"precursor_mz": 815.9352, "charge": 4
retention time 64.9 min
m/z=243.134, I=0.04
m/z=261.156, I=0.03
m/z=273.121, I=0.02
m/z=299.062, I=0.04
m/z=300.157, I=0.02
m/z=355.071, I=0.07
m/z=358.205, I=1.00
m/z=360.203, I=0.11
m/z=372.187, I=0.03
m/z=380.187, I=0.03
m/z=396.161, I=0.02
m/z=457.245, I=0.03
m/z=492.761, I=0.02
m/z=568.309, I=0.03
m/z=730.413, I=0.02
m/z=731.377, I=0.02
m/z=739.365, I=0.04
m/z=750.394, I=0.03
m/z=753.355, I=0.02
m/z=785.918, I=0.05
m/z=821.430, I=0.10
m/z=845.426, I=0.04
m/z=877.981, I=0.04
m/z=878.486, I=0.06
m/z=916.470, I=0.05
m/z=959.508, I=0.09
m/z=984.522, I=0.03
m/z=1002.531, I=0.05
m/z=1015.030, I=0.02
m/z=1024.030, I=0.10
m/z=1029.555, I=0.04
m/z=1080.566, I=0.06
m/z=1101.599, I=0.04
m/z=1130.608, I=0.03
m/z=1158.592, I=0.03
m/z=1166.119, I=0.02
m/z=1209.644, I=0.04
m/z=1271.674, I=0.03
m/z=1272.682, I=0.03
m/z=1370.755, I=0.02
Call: VGSGAPVYLSAVLEYLAAEVLELAGNAARDNK, firm
Mods: none; Calculated mass: 3259.7089 Da; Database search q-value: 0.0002
Labelled peaks: 261.16 y2; 273.12 int(GSGA); 300.16 int(AEV); 372.19 b5; 568.31 b7; 731.38 b8; 750.39 y14 2+; 785.92 y15 2+; 821.43 y16 2+; 845.43 y8; 877.98 y17 2+; 878.49 y17 2+ iso1; 916.47 y9; 959.51 y18 2+; 984.52 b11-H2O; 1002.53 b11; 1015.03 y19-H2O 2+; 1024.03 y19 2+; 1029.56 y10; 1080.57 y20 2+; 1101.60 b12; 1158.59 y11; 1271.67 y12; 1272.68 y12 iso1; 1370.76 y13

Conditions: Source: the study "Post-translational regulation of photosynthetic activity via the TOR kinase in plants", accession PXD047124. Derived from Nicotiana benthamiana. Sample details: material: leaf. Protease: trypsin. Mass spectrometer: Q Exactive. Fragmentation method: HCD.